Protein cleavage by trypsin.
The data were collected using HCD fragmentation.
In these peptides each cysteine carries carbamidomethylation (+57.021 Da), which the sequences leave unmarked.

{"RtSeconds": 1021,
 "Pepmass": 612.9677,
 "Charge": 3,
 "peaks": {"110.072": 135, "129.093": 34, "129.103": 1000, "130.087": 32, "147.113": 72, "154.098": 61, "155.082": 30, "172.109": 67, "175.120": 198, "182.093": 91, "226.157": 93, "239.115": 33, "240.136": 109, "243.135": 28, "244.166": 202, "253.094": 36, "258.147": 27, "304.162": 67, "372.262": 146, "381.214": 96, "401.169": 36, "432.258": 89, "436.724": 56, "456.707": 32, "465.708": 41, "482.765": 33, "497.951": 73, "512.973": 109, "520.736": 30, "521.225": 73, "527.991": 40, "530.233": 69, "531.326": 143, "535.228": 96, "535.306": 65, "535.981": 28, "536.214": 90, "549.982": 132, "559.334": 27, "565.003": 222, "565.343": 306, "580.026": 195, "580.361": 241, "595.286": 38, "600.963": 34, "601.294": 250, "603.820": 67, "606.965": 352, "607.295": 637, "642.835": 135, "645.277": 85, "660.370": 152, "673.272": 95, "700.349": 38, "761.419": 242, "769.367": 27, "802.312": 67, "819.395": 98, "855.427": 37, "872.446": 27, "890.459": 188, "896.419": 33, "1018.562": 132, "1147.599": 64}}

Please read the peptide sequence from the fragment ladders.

Since the precursor at m/z 612.9677 has charge 3+, its neutral mass is 1835.881 Da.

With water plus a proton (19.018) as the starting point, the y ladder from the C-terminus reads:
y1 175.120: +156.102 = R
y2 304.162: +129.042 = E
y3 432.258: +128.096 = K
y4 531.326: +99.068 = V
y5 660.370: +129.044 = E
y6 761.419: +101.049 = T
y7 890.459: +129.040 = E
y8 1018.562: +128.103 = K
y9 1147.599: +129.037 = E
From the final y ion to the full peptide (MH+): 689.29 = a gap, left open

What the steps support is <689.29>EKETEVKER; they leave the rest open.

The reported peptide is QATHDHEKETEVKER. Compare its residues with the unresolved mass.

Gap 689.29 -> QATHDH (689.288)
Its calculated mass is 1835.876 Da, and the precursor gives 1835.881.

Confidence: very high
Explained peaks:
* 175.120 = y1 +R
* 304.162 = y2 +E
* 432.258 = y3 +K
* 531.326 = y4 +V
* 660.370 = y5 +E
* 761.419 = y6 +T
* 381.214 = y6++
* 890.459 = y7 +E
* 1018.562 = y8 +K
* 1147.599 = y9 +E
* 642.835 = y10++ +H
* 700.349 = y11++ +D
* 819.395 = y13++ +TH
* 872.446 = y7-H2O
* 436.724 = y7-H2O++
* 182.093 = b2-H2O
* 535.228 = b5-H2O
* 536.214 = b5-NH3
* 673.272 = b6-NH3
* 802.312 = b7-NH3
* 401.169 = b7-H2O++
* 465.708 = b8-NH3++
* 530.233 = b9-NH3++
* 645.277 = b11-NH3++
* 172.109 = a2
* 606.965 = prec-H2O+++
* 607.295 = prec-NH3+++
* 239.115 = int TH
* 240.136 = int EK-H2O
* 253.094 = int HD
* 258.147 = int EK
* 110.072 = immonium H